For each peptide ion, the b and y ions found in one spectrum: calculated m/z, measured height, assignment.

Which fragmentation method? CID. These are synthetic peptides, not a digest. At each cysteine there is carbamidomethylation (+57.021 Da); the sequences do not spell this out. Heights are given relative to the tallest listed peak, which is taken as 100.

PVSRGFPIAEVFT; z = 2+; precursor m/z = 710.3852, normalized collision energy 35
	peak 267.134 / 12 y2
	peak 366.202 / 2 y3
	peak 427.748 / 4 b8++
	peak 440.262 / 2 b4
	peak 463.266 / 6 b9++
	peak 495.245 / 3 y4
	peak 527.788 / 87 b10++
	peak 566.282 / 3 y5
	peak 568.809 / 9 y10++
	peak 577.322 / 100 b11++
	peak 644.352 / 23 b6
	peak 650.856 / 96 b12++
	peak 661.859 / 1 y12++
	peak 679.366 / 11 y6
	peak 741.404 / 1 b7
	peak 776.419 / 14 y7
	peak 854.488 / 23 b8
	peak 925.525 / 15 b9
	peak 1054.568 / 29 b10
	peak 1136.610 / 1 y10
	peak 1153.636 / 44 b11
	peak 1223.642 / 2 y11
	peak 1300.705 / 1 b12

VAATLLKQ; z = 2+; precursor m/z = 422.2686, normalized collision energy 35
	peak 147.076 / 29 y1
	peak 171.113 / 39 b2
	peak 242.150 / 15 b3
	peak 275.171 / 21 y2
	peak 337.216 / 8 y6++
	peak 343.198 / 13 b4
	peak 349.234 / 2 b7++
	peak 372.734 / 4 y7++
	peak 388.255 / 38 y3
	peak 456.282 / 23 b5
	peak 501.340 / 24 y4
	peak 569.366 / 33 b6
	peak 602.387 / 34 y5
	peak 673.424 / 100 y6
	peak 697.461 / 53 b7
	peak 744.461 / 12 y7

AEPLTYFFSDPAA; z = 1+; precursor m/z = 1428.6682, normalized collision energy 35
	peak 512.271 / 9 b5
	peak 607.272 / 5 y6
	peak 675.335 / 27 b6
	peak 754.341 / 32 y7
	peak 822.403 / 50 b7
	peak 917.404 / 9 y8
	peak 969.472 / 64 b8
	peak 1056.504 / 23 b9
	peak 1171.531 / 100 b10
	peak 1228.589 / 27 y11
	peak 1339.620 / 9 b12

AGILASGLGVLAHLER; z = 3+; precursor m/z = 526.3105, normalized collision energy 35
	peak 242.150 / 20 b3
	peak 313.174 / 4 y5++
	peak 355.234 / 17 b4
	peak 369.716 / 3 y6++
	peak 417.246 / 1 y3
	peak 419.251 / 3 y7++
	peak 426.271 / 17 b5
	peak 447.761 / 15 y8++
	peak 504.303 / 7 y9++
	peak 513.303 / 8 b6
	peak 532.814 / 11 y10++
	peak 554.305 / 3 y4
	peak 570.325 / 1 b7
	peak 576.330 / 88 y11++
	peak 580.843 / 3 b13++
	peak 611.849 / 100 y12++
	peak 625.342 / 3 y5
	peak 668.391 / 87 y13++
	peak 683.409 / 4 b8
	peak 724.933 / 9 y14++
	peak 738.426 / 3 y6
	peak 740.430 / 1 b9
	peak 753.444 / 7 y15++

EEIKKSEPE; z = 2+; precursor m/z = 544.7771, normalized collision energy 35
	peak 245.113 / 100 y2
	peak 259.092 / 12 b2
	peak 359.193 / 8 y6++
	peak 372.177 / 6 b3
	peak 374.156 / 3 y3
	peak 415.735 / 75 y7++
	peak 422.724 / 7 b7++
	peak 461.188 / 6 y4
	peak 471.251 / 72 b8++
	peak 480.256 / 58 y8++
	peak 500.271 / 15 b4
	peak 589.283 / 30 y5
	peak 628.366 / 10 b5
	peak 715.398 / 13 b6
	peak 717.378 / 37 y6
	peak 830.462 / 28 y7
	peak 844.441 / 61 b7
	peak 941.494 / 3 b8
	peak 959.504 / 1 y8

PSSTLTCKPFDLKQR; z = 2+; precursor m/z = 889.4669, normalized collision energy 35
	peak 303.178 / 3 y2
	peak 373.172 / 2 b4
	peak 431.272 / 5 y3
	peak 486.256 / 4 b5
	peak 544.357 / 68 y4
	peak 587.304 / 4 b6
	peak 596.319 / 3 y9++
	peak 646.843 / 4 y10++
	peak 659.383 / 7 y5
	peak 703.385 / 5 y11++
	peak 747.334 / 5 b7
	peak 753.909 / 8 y12++
	peak 797.424 / 16 y13++
	peak 802.411 / 2 b14++
	peak 806.452 / 5 y6
	peak 840.941 / 13 y14++
	peak 875.429 / 24 b8
	peak 903.505 / 100 y7
	peak 972.482 / 2 b9
	peak 1031.600 / 25 y8
	peak 1119.550 / 3 b10
	peak 1191.630 / 27 y9
	peak 1234.577 / 39 b11
	peak 1292.678 / 32 y10
	peak 1347.661 / 4 b12
	peak 1405.762 / 5 y11
	peak 1475.756 / 3 b13
	peak 1603.815 / 3 b14

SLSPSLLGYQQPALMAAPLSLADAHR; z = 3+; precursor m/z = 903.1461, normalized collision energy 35
	peak 383.215 / 2 y3
	peak 490.270 / 8 y9++
	peak 498.242 / 4 y4
	peak 525.788 / 2 y10++
	peak 569.279 / 3 y5
	peak 585.324 / 4 b6
	peak 682.363 / 3 y6
	peak 683.369 / 2 y13++
	peak 698.408 / 7 b7
	peak 755.430 / 2 b8
	peak 767.414 / 16 y15++
	peak 769.395 / 4 y7
	peak 831.443 / 13 y16++
	peak 882.479 / 3 y8
	peak 918.493 / 2 b9
	peak 977.004 / 20 y18++
	peak 979.532 / 27 y9
	peak 1005.515 / 100 y19++
	peak 1046.552 / 3 b10
	peak 1050.569 / 5 y10
	peak 1062.057 / 43 y20++
	peak 1118.599 / 5 y21++
	peak 1121.606 / 4 y11
	peak 1162.115 / 3 y22++
	peak 1174.610 / 3 b11
	peak 1210.641 / 17 y23++
	peak 1252.647 / 3 y12
	peak 1254.157 / 4 y24++
	peak 1455.784 / 1 b14
	peak 1533.821 / 2 y15

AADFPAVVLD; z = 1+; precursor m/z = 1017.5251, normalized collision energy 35
	peak 502.230 / 2 b5
	peak 573.267 / 6 b6
	peak 613.356 / 23 y6
	peak 672.335 / 40 b7
	peak 760.424 / 7 y7
	peak 771.404 / 97 b8
	peak 875.451 / 3 y8
	peak 884.488 / 100 b9

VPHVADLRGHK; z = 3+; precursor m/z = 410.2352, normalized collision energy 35
	peak 147.113 / 1 y1
	peak 197.128 / 2 b2
	peak 305.693 / 100 y5++
	peak 398.725 / 8 y7++
	peak 448.259 / 2 y8++
	peak 516.789 / 13 y9++
	peak 541.796 / 5 b10++
	peak 565.315 / 4 y10++
	peak 619.320 / 48 b6

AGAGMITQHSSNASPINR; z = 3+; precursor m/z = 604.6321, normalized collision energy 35
	peak 200.103 / 2 b3
	peak 250.153 / 8 y4++
	peak 257.124 / 4 b4
	peak 289.162 / 3 y2
	peak 293.669 / 2 y5++
	peak 329.188 / 1 y6++
	peak 386.209 / 2 y7++
	peak 388.165 / 16 b5
	peak 402.246 / 4 y3
	peak 429.725 / 1 y8++
	peak 434.211 / 3 b9++
	peak 473.241 / 10 y9++
	peak 477.727 / 2 b10++
	peak 499.299 / 56 y4
	peak 501.249 / 18 b6
	peak 521.243 / 9 b11++
	peak 541.771 / 9 y10++
	peak 578.264 / 23 b12++
	peak 586.331 / 53 y5
	peak 613.783 / 16 b13++
	peak 656.324 / 79 y12++
	peak 657.368 / 59 y6
	peak 705.825 / 2 b15++
	peak 712.866 / 100 y13++
	peak 730.355 / 4 b8
	peak 762.367 / 2 b16++
	peak 771.411 / 15 y7
	peak 778.386 / 24 y14++
	peak 806.897 / 47 y15++
	peak 819.389 / 4 b17++
	peak 842.415 / 12 y16++
	peak 858.443 / 4 y8
	peak 867.414 / 2 b9
	peak 870.926 / 3 y17++
	peak 945.475 / 2 y9
	peak 954.446 / 1 b10
	peak 1041.478 / 3 b11
	peak 1313.590 / 1 b14

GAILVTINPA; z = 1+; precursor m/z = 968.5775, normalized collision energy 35
	peak 355.234 / 3 b4
	peak 454.302 / 15 b5
	peak 515.282 / 7 y5
	peak 555.350 / 20 b6
	peak 614.351 / 5 y6
	peak 668.434 / 52 b7
	peak 727.435 / 3 y7
	peak 782.477 / 100 b8
	peak 879.530 / 7 b9

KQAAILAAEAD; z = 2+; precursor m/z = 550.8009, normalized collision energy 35
	peak 205.082 / 13 y2
	peak 257.161 / 2 b2
	peak 328.198 / 2 b3
	peak 334.124 / 7 y3
	peak 348.724 / 2 b7++
	peak 384.242 / 14 b8++
	peak 399.235 / 11 b4
	peak 405.162 / 27 y4
	peak 448.764 / 50 b9++
	peak 476.199 / 33 y5
	peak 484.282 / 100 b10++
	peak 512.319 / 54 b5
	peak 589.283 / 41 y6
	peak 625.403 / 44 b6
	peak 696.440 / 49 b7
	peak 702.367 / 13 y7
	peak 767.477 / 29 b8
	peak 773.404 / 3 y8
	peak 844.441 / 4 y9
	peak 896.520 / 43 b9
	peak 967.557 / 3 b10

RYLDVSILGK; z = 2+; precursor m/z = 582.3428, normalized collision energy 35
	peak 204.134 / 35 y2
	peak 317.218 / 41 y3
	peak 366.219 / 1 y7++
	peak 367.695 / 4 b6++
	peak 422.761 / 1 y8++
	peak 424.237 / 3 b7++
	peak 430.302 / 9 y4
	peak 433.256 / 19 b3
	peak 509.290 / 3 b9++
	peak 517.334 / 16 y5
	peak 548.283 / 100 b4
	peak 616.403 / 78 y6
	peak 647.351 / 12 b5
	peak 731.430 / 8 y7
	peak 734.383 / 27 b6
	peak 844.514 / 3 y8
	peak 847.467 / 92 b7
	peak 960.551 / 96 b8
	peak 1007.577 / 7 y9
	peak 1017.573 / 36 b9

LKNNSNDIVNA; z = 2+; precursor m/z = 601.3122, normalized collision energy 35
	peak 204.098 / 21 y2
	peak 303.166 / 16 y3
	peak 416.250 / 11 y4
	peak 470.272 / 11 b4
	peak 499.767 / 16 b9++
	peak 531.277 / 16 y5
	peak 544.770 / 26 y10++
	peak 556.788 / 89 b10++
	peak 557.304 / 53 b5
	peak 645.320 / 11 y6
	peak 671.347 / 16 b6
	peak 732.352 / 26 y7
	peak 786.374 / 16 b7
	peak 899.458 / 42 b8
	peak 960.438 / 11 y9
	peak 998.527 / 100 b9